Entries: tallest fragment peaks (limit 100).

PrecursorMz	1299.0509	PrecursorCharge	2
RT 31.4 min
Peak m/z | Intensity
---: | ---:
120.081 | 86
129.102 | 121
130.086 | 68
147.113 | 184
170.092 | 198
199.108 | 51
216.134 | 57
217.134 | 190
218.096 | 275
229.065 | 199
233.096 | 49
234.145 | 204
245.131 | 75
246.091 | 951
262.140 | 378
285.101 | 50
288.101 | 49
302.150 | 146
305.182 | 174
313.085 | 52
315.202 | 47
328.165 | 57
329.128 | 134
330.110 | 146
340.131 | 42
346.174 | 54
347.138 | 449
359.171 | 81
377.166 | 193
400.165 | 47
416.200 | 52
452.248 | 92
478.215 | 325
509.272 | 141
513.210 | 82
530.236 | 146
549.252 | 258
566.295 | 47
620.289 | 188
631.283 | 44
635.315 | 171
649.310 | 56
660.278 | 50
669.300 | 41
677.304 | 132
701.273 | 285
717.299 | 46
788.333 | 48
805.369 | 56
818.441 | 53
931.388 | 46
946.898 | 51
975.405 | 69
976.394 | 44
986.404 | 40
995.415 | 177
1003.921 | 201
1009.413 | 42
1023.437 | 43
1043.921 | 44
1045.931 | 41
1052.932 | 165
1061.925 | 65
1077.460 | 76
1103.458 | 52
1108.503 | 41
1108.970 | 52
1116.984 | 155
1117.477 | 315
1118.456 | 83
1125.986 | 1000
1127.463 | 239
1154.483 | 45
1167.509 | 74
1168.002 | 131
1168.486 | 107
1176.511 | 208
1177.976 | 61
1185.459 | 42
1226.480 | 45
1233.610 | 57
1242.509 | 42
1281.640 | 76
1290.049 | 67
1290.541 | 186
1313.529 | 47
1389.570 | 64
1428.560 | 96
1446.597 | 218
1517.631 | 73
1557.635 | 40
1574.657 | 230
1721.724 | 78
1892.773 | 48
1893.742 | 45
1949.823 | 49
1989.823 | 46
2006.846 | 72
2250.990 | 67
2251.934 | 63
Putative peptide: NMTPFGGGNFTNTCAATENCGGFASK
P(correct): 99%
Mods: none
Calculated monoisotopic mass: 2596.0781 Da
Precursor error: +3.5 ppm
Backbone bonds with an ion: 15 of 25
Residues whose order the peaks leave open: N1-M2, G8-N9, T11-N19
Ions assigned: 120.081 Imm-F; 129.102 y1-H2O; 130.086 y1-NH3; 147.113 y1; 199.108 int(TP); 216.134 y2-H2O; 218.096 a2; 229.065 b2-NH3; 233.096 int(MT); 234.145 y2; 246.091 b2; 302.150 int(PFG); 305.182 y3; 328.165 int(TPF-H2O); 329.128 b3-H2O; 330.110 b3-NH3; 346.174 int(TPF); 347.138 b3; 359.171 int(PFGG); 452.248 y4; 509.272 y5; 530.236 int(PFGGGN); 566.295 y6; 669.300 y7; 946.898 y19++; 975.405 y20++; 995.415 y10-H2O; 1003.921 y21++; 1023.437 b10; 1077.460 y22++; 1116.984 y23-H2O++; 1117.477 y23-NH3++; 1125.986 y23++; 1167.509 y24-H2O++; 1168.002 y24-NH3++; 1176.511 y24++; 1290.049 precursor-H2O++; 1290.541 precursor-NH3++; 1557.635 y16-NH3; 1574.657 y16; 1721.724 y17; 1892.773 y19; 1949.823 y20; 1989.823 y21-NH3; 2006.846 y21

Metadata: Digested with trypsin. Measured on Q Exactive.